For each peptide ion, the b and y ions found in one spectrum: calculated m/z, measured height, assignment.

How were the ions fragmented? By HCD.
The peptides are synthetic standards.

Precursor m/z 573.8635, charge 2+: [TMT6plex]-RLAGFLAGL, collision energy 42
132.102 | 539 y1
189.123 | 699 y2
260.160 | 100 y3
314.211 | 290 b4(2+)
373.245 | 80 y4
386.271 | 140 b1
387.745 | 999 b5(2+)
444.287 | 819 b6(2+)
479.805 | 400 b7(2+)
499.355 | 20 b2
508.316 | 160 b8(2+)
570.393 | 40 b3
627.414 | 230 b4
774.482 | 739 b5
887.566 | 280 b6
958.604 | 70 b7
1015.625 | 50 b8

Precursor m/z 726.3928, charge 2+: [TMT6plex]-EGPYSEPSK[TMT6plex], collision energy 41
359.213 | 410 b1
376.276 | 230 y1
416.234 | 200 b2
463.308 | 70 y2
513.287 | 40 b3
560.361 | 999 y3
676.350 | 170 b4
689.403 | 110 y4
763.382 | 180 b5
776.435 | 180 y5
892.425 | 370 b6
939.498 | 40 y6
989.478 | 30 b7
1036.551 | 70 y7
1076.510 | 30 b8
1093.573 | 200 y8

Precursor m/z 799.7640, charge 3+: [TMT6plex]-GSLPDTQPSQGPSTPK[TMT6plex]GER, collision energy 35
175.119 | 160 y1
287.192 | 30 b1
361.183 | 30 y3
374.224 | 130 b2
408.250 | 40 y5(2+)
487.308 | 340 b3
550.817 | 50 y8(2+)
579.327 | 60 y9(2+)
643.357 | 30 y10(2+)
699.387 | 320 b5
735.399 | 240 y12(2+)
799.428 | 999 y13(2+)
800.435 | 979 b6
815.494 | 70 y5
849.952 | 60 y14(2+)
928.494 | 220 b7
955.992 | 90 y16(2+)
1100.626 | 110 y8
1112.087 | 40 b18(2+)
1112.578 | 70 b9
1157.648 | 160 y9
1240.637 | 30 b10
1285.706 | 30 y10
1297.659 | 20 b11
1372.738 | 50 y11
1469.791 | 170 y12

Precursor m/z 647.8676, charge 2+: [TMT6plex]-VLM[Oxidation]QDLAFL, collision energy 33
132.102 | 61 y1
279.170 | 719 y2
329.239 | 73 b1
350.207 | 24 y3
442.323 | 183 b2
589.358 | 292 b3
717.417 | 61 b4
832.444 | 999 b5
945.528 | 402 b6
1016.565 | 999 b7
1163.633 | 49 b8

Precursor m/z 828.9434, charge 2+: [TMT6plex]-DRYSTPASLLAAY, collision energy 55
182.081 | 999 y1
253.118 | 140 y2
345.197 | 809 b1
475.251 | 220 b6(2+)
501.298 | 290 b2
510.769 | 240 b7(2+)
554.285 | 60 b8(2+)
664.362 | 50 b3
751.394 | 90 b4
852.441 | 80 b5
949.494 | 50 b6
993.525 | 80 y10
1020.531 | 70 b7
1107.563 | 60 b8